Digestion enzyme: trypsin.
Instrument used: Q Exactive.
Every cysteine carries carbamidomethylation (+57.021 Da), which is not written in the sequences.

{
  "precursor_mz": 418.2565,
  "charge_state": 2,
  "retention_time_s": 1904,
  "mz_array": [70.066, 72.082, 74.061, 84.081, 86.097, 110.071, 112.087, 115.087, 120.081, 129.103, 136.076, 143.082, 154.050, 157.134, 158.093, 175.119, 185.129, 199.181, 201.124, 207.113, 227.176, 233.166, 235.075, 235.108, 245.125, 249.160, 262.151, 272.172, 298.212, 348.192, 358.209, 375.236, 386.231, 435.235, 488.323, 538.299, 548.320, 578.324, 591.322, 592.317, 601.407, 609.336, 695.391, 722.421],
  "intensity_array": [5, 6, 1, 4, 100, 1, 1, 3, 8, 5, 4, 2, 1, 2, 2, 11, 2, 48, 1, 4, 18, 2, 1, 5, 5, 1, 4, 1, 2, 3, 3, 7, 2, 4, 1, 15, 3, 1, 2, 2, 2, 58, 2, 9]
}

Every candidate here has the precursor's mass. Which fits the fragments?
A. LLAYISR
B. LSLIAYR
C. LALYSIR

Answer: A, LLAYISR. b and y ions that find a matching peak: 8 for A, 3 for B and 6 for C.

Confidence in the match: 90%
Close rivals: LIAYLSR (5%)
Peak identities (first sequence): 86.097: Imm-L/I, 112.087: Imm-R-NH3, 136.076: Imm-Y, 157.134: internal LA-CO, 158.093: y1-NH3, 175.119: y1, 185.129: internal LA, 199.181: a2, 201.124: internal IS, 207.113: internal AY-CO, 227.176: b2, 235.108: internal AY, 245.125: y2-NH3, 262.151: y2, 298.212: b3, 348.192: internal LAY, 358.209: y3-NH3, 375.236: y3, 538.299: y4, 591.322: y5-H2O, 609.336: y5, 722.421: y6